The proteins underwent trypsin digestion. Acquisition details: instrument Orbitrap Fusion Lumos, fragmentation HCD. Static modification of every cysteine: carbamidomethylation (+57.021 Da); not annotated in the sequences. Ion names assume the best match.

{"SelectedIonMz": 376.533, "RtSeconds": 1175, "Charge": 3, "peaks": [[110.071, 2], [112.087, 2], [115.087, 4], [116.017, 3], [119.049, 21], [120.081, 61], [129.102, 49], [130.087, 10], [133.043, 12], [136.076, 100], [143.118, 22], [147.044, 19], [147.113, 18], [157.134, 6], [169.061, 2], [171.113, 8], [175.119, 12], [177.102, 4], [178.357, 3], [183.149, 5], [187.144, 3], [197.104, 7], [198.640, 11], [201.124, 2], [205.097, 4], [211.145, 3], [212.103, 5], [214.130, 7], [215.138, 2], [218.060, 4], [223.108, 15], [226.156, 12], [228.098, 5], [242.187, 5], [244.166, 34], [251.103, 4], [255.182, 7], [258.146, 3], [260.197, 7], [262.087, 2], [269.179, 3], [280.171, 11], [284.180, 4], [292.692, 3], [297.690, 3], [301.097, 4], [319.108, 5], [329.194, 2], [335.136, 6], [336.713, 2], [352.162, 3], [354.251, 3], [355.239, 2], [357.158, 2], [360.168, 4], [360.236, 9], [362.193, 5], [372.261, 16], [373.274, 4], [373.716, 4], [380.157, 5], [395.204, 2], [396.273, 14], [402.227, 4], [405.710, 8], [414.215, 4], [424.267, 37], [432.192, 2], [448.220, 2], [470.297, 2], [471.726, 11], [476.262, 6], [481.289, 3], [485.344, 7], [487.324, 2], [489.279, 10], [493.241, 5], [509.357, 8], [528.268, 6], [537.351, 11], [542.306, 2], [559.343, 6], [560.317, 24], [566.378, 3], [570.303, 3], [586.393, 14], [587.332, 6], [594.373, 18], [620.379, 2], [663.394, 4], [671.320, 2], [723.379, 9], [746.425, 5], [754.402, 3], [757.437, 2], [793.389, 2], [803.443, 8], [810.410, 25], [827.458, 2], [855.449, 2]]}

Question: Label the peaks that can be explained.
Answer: 175.119 y1 +R | 360.236 y3 +GK | 489.279 y4 +E | 560.317 y5 +A | 723.379 y6 +Y | 362.193 y6²⁺ | 810.410 y7 +S | 405.710 y7²⁺ | 205.097 b2 +FG | 542.306 y5-H2O | 793.389 y7-NH3 | 177.102 a2 | 258.146 int GIS | 112.087 imm R-NH3 | 120.081 imm F | 136.076 imm Y

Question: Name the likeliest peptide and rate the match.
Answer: FGISYAEGKR (99%)
Further peaks fit a co-eluting peptide: YGRPLLGCTIKPK [z=4] - 147.113 y1 | 244.166 y2 | 372.261 y3 | 485.344 y4 | 586.393 y5 | 587.332 b5 | 746.425 y6 | 757.437 b7 | 803.443 y7